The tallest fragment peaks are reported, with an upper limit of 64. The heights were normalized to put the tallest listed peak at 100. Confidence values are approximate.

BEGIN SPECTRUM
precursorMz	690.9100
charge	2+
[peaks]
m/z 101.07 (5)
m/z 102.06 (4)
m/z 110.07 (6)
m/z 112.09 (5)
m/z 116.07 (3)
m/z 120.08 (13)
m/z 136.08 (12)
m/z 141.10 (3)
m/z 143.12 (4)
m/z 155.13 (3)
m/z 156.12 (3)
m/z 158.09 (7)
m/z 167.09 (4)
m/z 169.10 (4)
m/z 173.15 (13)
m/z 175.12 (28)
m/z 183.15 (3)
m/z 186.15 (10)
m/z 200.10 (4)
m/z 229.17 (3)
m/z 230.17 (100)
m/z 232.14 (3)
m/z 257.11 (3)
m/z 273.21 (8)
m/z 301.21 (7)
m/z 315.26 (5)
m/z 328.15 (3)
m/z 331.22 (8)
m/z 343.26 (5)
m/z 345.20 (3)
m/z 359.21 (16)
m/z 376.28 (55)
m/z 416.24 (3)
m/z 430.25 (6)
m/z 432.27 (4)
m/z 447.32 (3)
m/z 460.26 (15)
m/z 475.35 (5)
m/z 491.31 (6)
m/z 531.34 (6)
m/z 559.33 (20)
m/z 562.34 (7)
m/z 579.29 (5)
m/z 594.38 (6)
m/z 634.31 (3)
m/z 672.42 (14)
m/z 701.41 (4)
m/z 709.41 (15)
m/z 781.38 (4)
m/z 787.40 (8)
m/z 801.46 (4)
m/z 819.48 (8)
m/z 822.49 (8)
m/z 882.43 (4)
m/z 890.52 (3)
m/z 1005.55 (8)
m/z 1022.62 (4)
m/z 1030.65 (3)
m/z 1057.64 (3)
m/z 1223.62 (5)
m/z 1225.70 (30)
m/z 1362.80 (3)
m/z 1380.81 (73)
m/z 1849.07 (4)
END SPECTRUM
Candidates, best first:
- [TMT6plex]-ETVIFADK[TMT6plex]	99%
Modifications: a TMT 6/10/11-plex tag on the N-terminus and a TMT 6/10/11-plex tag on K8
Monoisotopic mass: 1379.8066 Da
Taxon: Cupriavidus necator
Measured neutral mass: 1379.805 Da
Stretches of unproven order: none
Fragment annotation:
  376.28 y1
  491.31 y2
  562.34 y3
  709.41 y4
  822.49 y5
  1022.62 y7
  359.21 b1
  460.26 b2
  559.33 b3
  672.42 b4
  819.48 b5
  890.52 b6
  1005.55 b7
  331.22 a1
  432.27 a2
  531.34 a3
  1380.81 precursor
  102.06 imm(E)
  120.08 imm(F)
  230.17 cleaved tag

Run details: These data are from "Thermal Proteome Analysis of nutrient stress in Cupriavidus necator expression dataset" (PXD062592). Sample species: Cupriavidus necator H16. Experimental condition: strain: H16; material: cells. Protease used: trypsin. Instrument of acquisition: Q Exactive. Fragment m/z values are singly charged equivalents where a charge could be assigned, and as recorded otherwise.